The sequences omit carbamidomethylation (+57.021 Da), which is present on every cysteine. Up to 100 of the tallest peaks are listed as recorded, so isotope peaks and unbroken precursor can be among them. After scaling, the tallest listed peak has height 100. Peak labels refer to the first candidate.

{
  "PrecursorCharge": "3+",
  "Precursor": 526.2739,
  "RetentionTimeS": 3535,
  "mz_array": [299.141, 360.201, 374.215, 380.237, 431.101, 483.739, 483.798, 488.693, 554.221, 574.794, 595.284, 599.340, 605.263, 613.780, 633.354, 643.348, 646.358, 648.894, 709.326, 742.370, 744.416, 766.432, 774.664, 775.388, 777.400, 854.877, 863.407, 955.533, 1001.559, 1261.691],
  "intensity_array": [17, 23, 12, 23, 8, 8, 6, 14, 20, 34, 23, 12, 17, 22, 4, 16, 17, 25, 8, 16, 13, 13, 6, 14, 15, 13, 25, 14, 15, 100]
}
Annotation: 646.358 -> y5; 775.388 -> y6; 1001.559 -> y8; 574.794 -> y9²⁺; 1261.691 -> y10
Ranking:
1. DTVLM(ox)LIEEQNKK, 0.90
Modified residues: oxidation on M5 | Chemical formula: C67H117N17O24S | Theoretical neutral mass: 1575.8178 Da | Matched intensity: 33% | Bond coverage: 5 of 12 | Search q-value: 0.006 | Precursor neutral mass: 1575.800 Da | Stretches of unproven order: D1-V3, E9-K13

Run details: Cleaved with trypsin. Instrument for these spectra: timsTOF Pro.